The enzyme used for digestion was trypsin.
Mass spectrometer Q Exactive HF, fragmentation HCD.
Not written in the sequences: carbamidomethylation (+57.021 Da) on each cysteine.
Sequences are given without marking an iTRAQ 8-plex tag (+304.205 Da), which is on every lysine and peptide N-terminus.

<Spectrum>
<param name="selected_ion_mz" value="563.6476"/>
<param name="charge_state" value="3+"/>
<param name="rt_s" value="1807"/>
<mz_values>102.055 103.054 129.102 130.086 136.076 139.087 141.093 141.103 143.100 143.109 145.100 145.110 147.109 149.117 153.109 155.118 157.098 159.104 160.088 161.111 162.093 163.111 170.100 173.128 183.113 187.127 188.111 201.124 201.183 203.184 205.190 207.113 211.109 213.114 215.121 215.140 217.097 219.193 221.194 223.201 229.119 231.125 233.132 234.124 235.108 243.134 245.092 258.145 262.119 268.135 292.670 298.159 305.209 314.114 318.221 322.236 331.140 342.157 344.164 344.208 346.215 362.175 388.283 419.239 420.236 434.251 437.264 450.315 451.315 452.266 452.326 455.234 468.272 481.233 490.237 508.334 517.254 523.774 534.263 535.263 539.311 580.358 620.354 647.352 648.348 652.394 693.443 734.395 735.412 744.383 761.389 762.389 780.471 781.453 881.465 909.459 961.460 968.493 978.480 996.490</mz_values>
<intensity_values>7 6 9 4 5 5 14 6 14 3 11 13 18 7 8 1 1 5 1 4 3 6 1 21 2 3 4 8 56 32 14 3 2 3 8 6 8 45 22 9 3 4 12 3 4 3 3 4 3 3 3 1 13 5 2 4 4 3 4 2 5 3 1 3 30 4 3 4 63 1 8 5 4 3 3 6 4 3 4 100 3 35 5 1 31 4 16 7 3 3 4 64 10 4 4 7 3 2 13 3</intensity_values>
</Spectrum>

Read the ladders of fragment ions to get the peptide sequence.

For precursor m/z 563.6476 and charge 3+: neutral mass 1687.921 Da.

The y series goes from the C-terminus, and its starting value is water plus a proton (19.018):
y1 451.315: +432.297 = K(+304.21)
y2 580.358: +129.043 = E
y3 693.443: +113.085 = L/I
y4 780.471: +87.028 = S
The gap from the last y ion to the whole peptide (MH+) is 908.46, which corresponds to an unresolved gap

b ions read from the N-terminal end; the starting point is a proton (1.007):
b1 420.236: +419.229 = D with the terminal +304.21
b2 535.263: +115.027 = D
b3 648.348: +113.085 = L/I
b4 762.389: +114.041 = N
b5 909.459: +147.070 = F
b6 996.490: +87.031 = S
The gap from the last b ion to the whole peptide (MH+, less water) is 674.43, which corresponds to an unresolved gap

DDLNFSLEK matches; calculated mass 1687.924 Da. These steps cannot tell L from I.

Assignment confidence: very strong
Identified fragments:
451.315 y1+
580.358 y2+
693.443 y3+
780.471 y4+
420.236 b1+
535.263 b2+
648.348 b3+
762.389 b4+
909.459 b5+
996.490 b6+
517.254 b2-H2O+
744.383 b4-H2O+
978.480 b6-H2O+
620.354 a3+
734.395 a4+
881.465 a5+
968.493 a6+
102.055 E immonium
305.209 cleaved tag